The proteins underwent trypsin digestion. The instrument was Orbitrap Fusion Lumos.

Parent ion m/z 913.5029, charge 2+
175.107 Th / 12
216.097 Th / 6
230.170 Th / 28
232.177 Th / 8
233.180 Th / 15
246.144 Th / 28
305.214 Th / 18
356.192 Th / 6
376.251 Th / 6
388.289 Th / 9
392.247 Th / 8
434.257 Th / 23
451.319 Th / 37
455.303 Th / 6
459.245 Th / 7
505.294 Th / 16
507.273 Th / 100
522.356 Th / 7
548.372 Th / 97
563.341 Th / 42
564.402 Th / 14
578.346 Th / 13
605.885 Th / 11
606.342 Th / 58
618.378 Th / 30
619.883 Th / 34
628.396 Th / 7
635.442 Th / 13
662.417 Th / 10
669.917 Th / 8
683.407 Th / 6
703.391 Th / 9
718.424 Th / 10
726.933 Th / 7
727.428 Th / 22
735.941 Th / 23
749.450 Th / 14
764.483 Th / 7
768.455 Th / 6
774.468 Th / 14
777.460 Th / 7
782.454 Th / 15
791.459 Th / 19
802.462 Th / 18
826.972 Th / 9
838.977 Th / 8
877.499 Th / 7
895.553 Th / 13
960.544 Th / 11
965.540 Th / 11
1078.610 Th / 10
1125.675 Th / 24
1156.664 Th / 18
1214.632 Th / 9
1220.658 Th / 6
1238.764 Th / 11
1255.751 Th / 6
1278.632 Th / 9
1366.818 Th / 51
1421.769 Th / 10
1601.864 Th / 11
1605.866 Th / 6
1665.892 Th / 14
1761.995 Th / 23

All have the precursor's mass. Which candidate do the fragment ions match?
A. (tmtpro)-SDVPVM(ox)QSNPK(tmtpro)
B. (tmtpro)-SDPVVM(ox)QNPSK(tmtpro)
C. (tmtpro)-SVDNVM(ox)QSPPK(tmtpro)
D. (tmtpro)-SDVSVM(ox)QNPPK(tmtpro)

A
b and y ion matches: 12 for A, 7 for B, 6 for C and 7 for D.

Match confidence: 0.99
Fragment annotation:
* 451.32 = y1+ +K(tmtpro)
* 548.37 = y2+ +P
* 662.42 = y3+ +N
* 749.45 = y4+ +S
* 877.50 = y5+ +Q
* 1220.66 = y8+ +PVM(ox)
* 392.25 = b1+ +(tmtpro)-S
* 507.27 = b2+ +D
* 606.34 = b3+ +V
* 703.39 = b4+ +P
* 802.46 = b5+ +V
* 1278.63 = b9+
* 960.54 = y6-CH4SO+
* 1156.66 = y8-CH4SO+
* 1214.63 = b9-CH4SO+
* 578.35 = a3+
* 774.47 = a5+
* 305.21 = tag ion